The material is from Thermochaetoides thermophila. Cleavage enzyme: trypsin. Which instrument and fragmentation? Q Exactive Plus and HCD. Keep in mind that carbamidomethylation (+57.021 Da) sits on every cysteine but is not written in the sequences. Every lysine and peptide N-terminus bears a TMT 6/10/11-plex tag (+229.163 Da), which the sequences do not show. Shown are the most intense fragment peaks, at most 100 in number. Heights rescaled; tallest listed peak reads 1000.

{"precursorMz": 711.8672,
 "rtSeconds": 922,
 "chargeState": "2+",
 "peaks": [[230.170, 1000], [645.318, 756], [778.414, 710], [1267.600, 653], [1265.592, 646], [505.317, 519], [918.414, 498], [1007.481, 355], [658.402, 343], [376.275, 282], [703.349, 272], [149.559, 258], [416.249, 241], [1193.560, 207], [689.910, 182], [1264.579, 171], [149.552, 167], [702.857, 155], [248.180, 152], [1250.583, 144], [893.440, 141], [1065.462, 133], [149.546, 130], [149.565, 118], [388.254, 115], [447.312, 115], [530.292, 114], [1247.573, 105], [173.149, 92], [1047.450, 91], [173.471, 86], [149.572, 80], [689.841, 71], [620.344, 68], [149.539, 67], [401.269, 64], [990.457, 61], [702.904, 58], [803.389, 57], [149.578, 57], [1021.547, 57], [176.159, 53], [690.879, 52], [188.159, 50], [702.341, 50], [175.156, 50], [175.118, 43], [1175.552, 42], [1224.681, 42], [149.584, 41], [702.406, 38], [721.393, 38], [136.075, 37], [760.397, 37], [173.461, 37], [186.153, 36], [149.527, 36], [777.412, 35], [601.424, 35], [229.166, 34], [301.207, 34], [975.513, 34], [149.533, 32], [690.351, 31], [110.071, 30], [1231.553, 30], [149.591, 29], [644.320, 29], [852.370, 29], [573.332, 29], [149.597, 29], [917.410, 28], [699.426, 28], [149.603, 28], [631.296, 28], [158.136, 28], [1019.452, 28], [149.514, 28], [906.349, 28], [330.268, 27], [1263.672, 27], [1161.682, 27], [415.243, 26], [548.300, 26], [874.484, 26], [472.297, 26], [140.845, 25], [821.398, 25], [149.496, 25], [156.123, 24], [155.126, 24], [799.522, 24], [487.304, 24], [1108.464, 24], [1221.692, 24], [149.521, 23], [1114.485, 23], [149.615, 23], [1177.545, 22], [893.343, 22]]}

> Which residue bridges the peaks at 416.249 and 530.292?
That is a gap of 114.043, so it matches asparagine (N) (residue mass 114.043).

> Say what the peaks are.
376.275: y1 +K; 505.317: y2 +E; 620.344: y3 +D; 721.393: y4 +T; 778.414: y5 +G; 893.440: y6 +N[+0.9840]; 1007.481: y7 +N; 416.249: b1 +W; 530.292: b2 +N; 645.318: b3 +N[+0.9840]; 702.341: b4 +G; 803.389: b5 +T; 918.414: b6 +D; 1047.450: b7 +E; 487.304: y2-H2O; 760.397: y5-H2O; 990.457: y7-NH3; 388.254: a1; 702.857: prec-H2O++; 703.349: prec-NH3++; 230.170: whole tag

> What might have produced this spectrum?
* WNN[+0.9840]GTDEK | secure

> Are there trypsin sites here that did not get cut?
No, none.